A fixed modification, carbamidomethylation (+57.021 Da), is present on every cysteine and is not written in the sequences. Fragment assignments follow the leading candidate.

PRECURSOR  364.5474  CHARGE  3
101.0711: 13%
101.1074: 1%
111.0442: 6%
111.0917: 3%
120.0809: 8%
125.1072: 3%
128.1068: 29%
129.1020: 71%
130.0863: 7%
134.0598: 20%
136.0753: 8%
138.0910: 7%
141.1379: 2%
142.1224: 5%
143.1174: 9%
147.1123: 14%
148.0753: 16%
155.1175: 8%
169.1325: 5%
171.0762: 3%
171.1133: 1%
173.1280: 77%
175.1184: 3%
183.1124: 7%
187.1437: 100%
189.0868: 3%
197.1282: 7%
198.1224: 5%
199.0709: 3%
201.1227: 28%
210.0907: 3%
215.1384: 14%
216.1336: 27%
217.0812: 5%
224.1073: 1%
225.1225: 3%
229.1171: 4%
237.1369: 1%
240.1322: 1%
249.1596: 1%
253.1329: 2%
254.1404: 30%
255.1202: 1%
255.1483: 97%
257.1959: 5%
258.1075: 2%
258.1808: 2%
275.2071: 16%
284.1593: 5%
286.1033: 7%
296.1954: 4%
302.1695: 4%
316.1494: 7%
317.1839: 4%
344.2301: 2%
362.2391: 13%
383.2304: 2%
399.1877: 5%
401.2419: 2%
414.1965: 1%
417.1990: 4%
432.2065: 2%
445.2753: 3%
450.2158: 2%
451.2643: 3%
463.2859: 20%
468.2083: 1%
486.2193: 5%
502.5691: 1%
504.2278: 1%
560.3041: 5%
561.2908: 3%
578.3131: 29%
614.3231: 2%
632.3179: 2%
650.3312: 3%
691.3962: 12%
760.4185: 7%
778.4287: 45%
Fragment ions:
m/z 147.11: y1 +K
m/z 362.24: y3 +KS
m/z 463.29: y4 +T
m/z 778.43: y7 +VSE
m/z 201.12: b2 +SL
m/z 129.10: y1-H2O
m/z 130.09: y1-NH3
m/z 216.13: y2-H2O
m/z 344.23: y3-H2O
m/z 445.28: y4-H2O
m/z 760.42: y7-H2O
m/z 183.11: b2-H2O
m/z 296.20: b3-H2O
m/z 173.13: a2
m/z 316.15: int VSE
m/z 417.20: int VSET
m/z 101.11: immonium K
Peptide: SLIVSETKSK
Probability correct: 0.80
Alternatives: SLISVETKSK (0.10); SLIVSETSKK (0.05)
These differ by one swap of neighbours.
Measured neutral mass: 1090.620 Da

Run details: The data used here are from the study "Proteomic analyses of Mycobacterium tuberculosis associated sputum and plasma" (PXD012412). Species listed for the study: Mycobacterium tuberculosis and Homo sapiens. Conditions of this sample: extract: FASP tryptic digest. The protease used was trypsin. Instrument and fragmentation method: Q Exactive, HCD.